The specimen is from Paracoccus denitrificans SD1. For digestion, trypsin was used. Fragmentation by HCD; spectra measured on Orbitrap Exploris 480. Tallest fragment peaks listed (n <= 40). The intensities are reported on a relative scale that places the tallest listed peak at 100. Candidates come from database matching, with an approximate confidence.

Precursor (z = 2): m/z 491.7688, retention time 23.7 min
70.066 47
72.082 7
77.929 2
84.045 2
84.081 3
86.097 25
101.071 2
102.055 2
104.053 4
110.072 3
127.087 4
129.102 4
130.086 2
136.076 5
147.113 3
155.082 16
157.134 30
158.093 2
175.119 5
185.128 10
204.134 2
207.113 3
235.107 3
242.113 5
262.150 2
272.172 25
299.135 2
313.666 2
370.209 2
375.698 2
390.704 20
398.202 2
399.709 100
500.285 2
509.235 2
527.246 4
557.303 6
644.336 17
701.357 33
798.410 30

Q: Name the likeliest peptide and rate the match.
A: ALPGSGVEPR [99%]

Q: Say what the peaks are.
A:
175.119	y1
272.172	y2
500.285	y4
557.303	y5
644.336	y6
701.357	y7
798.410	y8
399.709	y8^2
185.128	b2
158.093	y1-NH3
313.666	y6-H2O^2
390.704	y8-H2O^2
157.134	a2
127.087	PG-CO internal
155.082	PG internal
242.113	PGS internal
299.135	PGSG internal
398.202	PGSGV internal
527.246	PGSGVE internal
70.066	immonium P
72.082	immonium V
84.045	immonium E-H2O
86.097	immonium L/I
102.055	immonium E